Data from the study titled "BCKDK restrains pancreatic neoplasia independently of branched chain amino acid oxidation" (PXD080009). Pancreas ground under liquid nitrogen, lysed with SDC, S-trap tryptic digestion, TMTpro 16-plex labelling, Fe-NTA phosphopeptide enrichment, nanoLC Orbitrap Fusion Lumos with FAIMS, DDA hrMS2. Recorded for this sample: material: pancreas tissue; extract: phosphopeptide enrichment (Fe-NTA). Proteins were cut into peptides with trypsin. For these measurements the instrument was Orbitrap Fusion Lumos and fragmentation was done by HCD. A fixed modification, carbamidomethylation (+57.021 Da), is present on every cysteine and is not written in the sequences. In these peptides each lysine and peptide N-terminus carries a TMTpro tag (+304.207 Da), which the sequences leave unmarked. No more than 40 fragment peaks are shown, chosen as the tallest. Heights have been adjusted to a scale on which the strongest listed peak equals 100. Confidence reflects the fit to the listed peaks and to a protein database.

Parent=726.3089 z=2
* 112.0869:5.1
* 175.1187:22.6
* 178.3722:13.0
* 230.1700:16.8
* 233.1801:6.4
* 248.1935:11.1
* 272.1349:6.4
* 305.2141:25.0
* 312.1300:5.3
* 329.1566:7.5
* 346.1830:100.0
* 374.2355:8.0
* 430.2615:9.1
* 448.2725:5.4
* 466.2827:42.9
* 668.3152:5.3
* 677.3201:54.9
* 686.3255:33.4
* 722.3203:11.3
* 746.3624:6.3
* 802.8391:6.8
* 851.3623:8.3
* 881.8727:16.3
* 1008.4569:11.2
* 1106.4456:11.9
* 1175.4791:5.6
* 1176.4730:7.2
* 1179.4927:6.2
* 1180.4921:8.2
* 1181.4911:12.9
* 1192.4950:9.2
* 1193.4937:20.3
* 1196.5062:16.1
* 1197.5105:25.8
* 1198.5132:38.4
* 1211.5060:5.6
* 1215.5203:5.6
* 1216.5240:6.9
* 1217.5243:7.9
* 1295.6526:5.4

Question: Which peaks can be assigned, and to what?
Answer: 175.1187 -> y1; 346.1830 -> y3; 722.3203 -> y6; 851.3623 -> y7; 272.1349 -> y2-NH3; 329.1566 -> y3-NH3; 746.3624 -> b4-H3PO4; 1008.4569 -> b6-H3PO4; 677.3201 -> prec-H3PO4(2+); 112.0869 -> imm R-NH3; 305.2141 -> intact tag

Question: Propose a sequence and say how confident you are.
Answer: S(+79.97)EENFDGNR
Reliability: 99%

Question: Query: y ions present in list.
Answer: y1, y3, y6 and y7.

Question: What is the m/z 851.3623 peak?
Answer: It is y7 at m/z 851.3623: the last 7 residues (ENFDGNR), charge 1+.

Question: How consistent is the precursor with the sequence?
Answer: We calculate m/z 726.3098, so the error is -1.2 ppm.